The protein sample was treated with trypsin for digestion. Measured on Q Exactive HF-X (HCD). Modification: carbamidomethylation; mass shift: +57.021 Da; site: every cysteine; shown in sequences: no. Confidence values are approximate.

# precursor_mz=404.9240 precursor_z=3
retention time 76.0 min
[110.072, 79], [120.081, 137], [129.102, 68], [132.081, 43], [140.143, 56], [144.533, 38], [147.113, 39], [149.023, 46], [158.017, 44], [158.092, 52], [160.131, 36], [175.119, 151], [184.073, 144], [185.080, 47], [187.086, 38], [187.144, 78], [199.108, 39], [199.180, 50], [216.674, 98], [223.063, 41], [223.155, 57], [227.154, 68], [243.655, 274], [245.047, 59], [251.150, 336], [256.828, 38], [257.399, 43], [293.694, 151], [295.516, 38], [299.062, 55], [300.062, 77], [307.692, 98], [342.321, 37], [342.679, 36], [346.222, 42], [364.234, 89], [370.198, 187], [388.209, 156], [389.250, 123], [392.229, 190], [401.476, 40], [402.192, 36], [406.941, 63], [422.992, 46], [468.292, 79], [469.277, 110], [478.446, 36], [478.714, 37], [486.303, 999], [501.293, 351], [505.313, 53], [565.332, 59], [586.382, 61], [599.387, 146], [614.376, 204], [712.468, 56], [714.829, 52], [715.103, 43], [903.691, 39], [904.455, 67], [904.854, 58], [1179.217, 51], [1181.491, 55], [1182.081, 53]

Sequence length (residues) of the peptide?
Length: 10 residues.

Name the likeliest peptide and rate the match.
1. HLHLLIPTLR, probability 99%

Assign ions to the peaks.
175.119 → y1 +R
389.250 → y3 +TL
486.303 → y4 +P
243.655 → y4^2
599.387 → y5 +I
712.468 → y6 +L
251.150 → b2 +HL
388.209 → b3 +H
501.293 → b4 +L
614.376 → b5 +L
307.692 → b5^2
364.234 → b6^2 +I
158.092 → y1-17
468.292 → y4-18
469.277 → y4-17
370.198 → b3-18
223.155 → a2
586.382 → a5
199.108 → int PT
110.072 → imm. H

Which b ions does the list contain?
b2, b3, b4, b5 and b6.

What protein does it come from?
Nuclear pore complex, p54 component (Sc Nup57) (A0A0F7ST68), residues 364 to 373.